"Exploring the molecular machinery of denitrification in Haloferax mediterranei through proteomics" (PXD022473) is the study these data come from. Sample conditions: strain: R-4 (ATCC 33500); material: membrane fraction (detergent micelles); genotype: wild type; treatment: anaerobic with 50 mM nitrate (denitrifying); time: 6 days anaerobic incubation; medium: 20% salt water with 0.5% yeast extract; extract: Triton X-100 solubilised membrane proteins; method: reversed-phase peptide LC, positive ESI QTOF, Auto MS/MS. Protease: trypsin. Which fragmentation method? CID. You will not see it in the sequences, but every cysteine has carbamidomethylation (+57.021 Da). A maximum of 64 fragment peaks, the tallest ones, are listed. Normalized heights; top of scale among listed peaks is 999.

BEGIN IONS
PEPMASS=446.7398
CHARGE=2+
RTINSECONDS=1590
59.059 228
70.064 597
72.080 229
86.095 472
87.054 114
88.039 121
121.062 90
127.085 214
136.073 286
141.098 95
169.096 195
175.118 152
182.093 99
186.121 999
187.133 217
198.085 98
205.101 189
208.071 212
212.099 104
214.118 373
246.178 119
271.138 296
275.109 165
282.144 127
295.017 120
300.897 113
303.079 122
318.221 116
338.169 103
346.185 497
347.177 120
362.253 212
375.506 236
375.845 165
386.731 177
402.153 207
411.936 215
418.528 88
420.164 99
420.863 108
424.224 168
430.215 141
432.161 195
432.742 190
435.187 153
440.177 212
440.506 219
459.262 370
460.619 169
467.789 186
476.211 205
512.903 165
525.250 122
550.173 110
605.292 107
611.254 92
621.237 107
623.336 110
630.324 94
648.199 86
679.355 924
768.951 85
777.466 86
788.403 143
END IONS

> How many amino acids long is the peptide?
9 residues long.

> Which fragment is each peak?
175.118 = y(1); 346.185 = y(4); 459.262 = y(5); 679.355 = y(7); 214.118 = b(2); 271.138 = b(3); 605.292 = y(6)-NH3; 87.054 = a(1); 186.121 = a(2); 72.080 = imm. V; 86.095 = imm. L/I; 136.073 = imm. Y

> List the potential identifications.
NVGYLGGGR, 0.99

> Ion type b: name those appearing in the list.
b2 and b3.

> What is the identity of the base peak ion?
The peak at m/z 186.121 is the ion a(2), which here means the first 2 residues (NV), charge 1+, minus CO.